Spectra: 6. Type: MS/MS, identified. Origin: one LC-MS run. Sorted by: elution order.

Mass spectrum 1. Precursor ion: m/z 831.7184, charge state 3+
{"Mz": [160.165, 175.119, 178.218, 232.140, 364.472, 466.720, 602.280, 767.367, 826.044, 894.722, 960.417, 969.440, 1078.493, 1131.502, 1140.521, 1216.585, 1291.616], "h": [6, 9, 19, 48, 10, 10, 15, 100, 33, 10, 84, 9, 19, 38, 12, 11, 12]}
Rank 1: GRC[+57.0215]EAVTADSRPHSPQYPHDGR (90%)
Organism: Homo sapiens; Precursor neutral mass: 2492.133 Da
Explained peaks:
175.119	y1
232.140	y2
602.280	b11 2+
767.367	y13 2+
826.044	precursor-NH3 3+
960.417	b9
969.440	y8
1131.502	b20 2+
1140.521	y20 2+

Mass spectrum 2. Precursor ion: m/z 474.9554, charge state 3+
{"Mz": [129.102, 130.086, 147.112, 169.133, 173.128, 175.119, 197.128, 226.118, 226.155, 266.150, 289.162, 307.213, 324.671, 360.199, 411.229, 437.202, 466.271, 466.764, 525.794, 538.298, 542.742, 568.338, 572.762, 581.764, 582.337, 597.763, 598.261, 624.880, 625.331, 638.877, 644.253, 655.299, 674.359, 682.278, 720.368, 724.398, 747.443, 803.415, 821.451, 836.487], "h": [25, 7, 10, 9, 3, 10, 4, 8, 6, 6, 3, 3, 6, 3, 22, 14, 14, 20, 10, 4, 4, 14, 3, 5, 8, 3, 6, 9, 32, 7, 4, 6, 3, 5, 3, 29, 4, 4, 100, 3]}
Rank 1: SLRPQSRPQIIK (90%)
Organism: Homo sapiens; Precursor neutral mass: 1421.844 Da
Explained peaks:
129.102	y1-H2O
130.086	y1-NH3
147.112	y1
173.128	a2
525.794	b9 2+
582.337	b5
638.877	b11 2+

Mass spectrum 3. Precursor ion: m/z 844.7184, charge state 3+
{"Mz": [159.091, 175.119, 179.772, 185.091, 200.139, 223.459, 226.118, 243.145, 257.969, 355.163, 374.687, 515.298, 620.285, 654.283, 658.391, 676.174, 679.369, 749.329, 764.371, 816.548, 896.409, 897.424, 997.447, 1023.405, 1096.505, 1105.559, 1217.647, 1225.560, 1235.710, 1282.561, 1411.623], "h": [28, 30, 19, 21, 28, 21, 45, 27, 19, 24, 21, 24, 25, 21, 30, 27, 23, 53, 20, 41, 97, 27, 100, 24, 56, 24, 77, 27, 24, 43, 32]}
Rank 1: NKAPSPDWPQEGEVTFENAEMR (90%)
Organism: Homo sapiens; Precursor neutral mass: 2531.133 Da
Explained peaks:
159.091	immonium W
175.119	y1
185.091	PS internal
200.139	KA internal
226.118	b2-NH3
243.145	b2
355.163	PQE internal
620.285	y5
749.329	y6
896.409	b8
997.447	y8
1096.505	y9
1225.560	y10
1282.561	y11
1411.623	y12

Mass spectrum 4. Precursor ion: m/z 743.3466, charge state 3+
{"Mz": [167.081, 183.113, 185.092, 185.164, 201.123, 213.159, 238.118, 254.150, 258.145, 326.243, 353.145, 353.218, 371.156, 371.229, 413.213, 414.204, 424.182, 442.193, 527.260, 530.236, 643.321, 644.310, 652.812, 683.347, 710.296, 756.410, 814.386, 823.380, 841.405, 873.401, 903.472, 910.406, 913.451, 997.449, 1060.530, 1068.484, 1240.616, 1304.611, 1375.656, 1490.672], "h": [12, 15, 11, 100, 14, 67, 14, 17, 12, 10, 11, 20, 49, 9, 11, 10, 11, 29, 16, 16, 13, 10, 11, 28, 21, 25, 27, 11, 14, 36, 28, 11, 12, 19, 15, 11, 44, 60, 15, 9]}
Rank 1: TGAHYILFPC[+57.0215]ASSLC[+57.0215]GC[+57.0215]SVK (90%)
Organism: Homo sapiens; Precursor neutral mass: 2227.018 Da
Explained peaks:
238.118	y4-H2O 2+
530.236	b5
643.321	b6
710.296	y6
756.410	b7
823.380	y7
903.472	b8
910.406	y8
997.449	y9
1068.484	y10

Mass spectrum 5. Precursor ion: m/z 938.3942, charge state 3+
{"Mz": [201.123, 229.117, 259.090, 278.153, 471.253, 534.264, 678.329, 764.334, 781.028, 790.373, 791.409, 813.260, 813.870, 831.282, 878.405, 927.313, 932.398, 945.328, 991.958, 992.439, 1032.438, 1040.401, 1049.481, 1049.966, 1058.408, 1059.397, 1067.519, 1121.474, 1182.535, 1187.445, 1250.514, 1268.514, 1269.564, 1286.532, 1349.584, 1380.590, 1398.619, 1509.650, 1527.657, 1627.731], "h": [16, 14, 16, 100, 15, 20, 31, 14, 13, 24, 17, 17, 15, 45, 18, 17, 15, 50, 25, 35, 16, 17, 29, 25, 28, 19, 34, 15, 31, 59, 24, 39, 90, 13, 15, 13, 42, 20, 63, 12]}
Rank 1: [-17.0265]-QMDDDKDGGIEVEESDEFIREDMK (99%)
Organism: Homo sapiens; Precursor neutral mass: 2812.161 Da
Explained peaks:
201.123	EV-CO internal
229.117	EV internal
259.090	EE internal
278.153	y2
534.264	y8 2+
678.329	y5
764.334	y12 2+
791.409	y6
813.260	b7-H2O
813.870	y13 2+
831.282	b7
878.405	y14 2+
927.313	b9-H2O
932.398	precursor-H2O 3+
945.328	b9
991.958	y17 2+
1040.401	b10-H2O
1049.481	y18 2+
1058.408	b10
1067.519	y8
1182.535	y9
1187.445	b11
1268.514	b22 2+
1269.564	y10
1286.532	b12
1380.590	y11-H2O
1398.619	y11
1509.650	y12-H2O
1527.657	y12

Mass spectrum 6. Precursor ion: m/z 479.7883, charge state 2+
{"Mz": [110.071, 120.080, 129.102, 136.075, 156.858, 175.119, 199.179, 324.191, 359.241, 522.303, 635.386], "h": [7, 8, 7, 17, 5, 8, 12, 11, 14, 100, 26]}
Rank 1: [-17.0265]-QVLIYLAR (99%)
Organism: Homo sapiens; Precursor neutral mass: 957.562 Da
Explained peaks:
136.075	immonium Y
175.119	y1
324.191	b3
359.241	y3
522.303	y4
635.386	y5

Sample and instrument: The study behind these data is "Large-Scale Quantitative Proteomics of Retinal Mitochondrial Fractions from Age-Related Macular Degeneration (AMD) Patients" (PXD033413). Origin (species): Homo sapiens. The peptides come from proteins digested with trypsin. The instrument used was Orbitrap Fusion Lumos.